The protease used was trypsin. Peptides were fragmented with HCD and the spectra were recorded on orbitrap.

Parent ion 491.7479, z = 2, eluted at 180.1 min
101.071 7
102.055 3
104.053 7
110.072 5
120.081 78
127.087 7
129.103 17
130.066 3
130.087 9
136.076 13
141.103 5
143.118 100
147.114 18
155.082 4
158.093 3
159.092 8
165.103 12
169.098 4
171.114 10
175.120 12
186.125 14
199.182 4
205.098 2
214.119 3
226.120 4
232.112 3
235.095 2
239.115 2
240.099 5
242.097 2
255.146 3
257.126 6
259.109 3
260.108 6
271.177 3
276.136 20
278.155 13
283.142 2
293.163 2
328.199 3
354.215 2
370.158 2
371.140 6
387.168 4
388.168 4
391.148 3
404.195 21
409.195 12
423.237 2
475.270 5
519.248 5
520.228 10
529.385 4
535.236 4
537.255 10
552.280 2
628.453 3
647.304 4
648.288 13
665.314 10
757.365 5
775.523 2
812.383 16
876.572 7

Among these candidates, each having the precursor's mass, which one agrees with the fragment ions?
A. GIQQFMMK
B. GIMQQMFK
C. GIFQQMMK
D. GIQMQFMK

Answer: C
b and y ions with a match: 5 for A, 3 for B, 7 for C and 4 for D.

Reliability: 99%
Assigned peaks: 101.071 immonium Q, 104.053 immonium M, 120.081 immonium F, 129.103 y1-18, 130.087 y1-17, 143.118 a2, 147.114 y1, 171.114 b2, 232.112 int. QM-28, 257.126 int. QQ, 260.108 int. QM, 276.136 int. FQ, 278.155 y2, 388.168 int. QQM, 391.148 int. QMM, 404.195 int. FQQ, 409.195 y3, 519.248 y4-18, 520.228 y4-17, 535.236 int. FQQM, 537.255 y4, 648.288 y5-17, 665.314 y5, 812.383 y6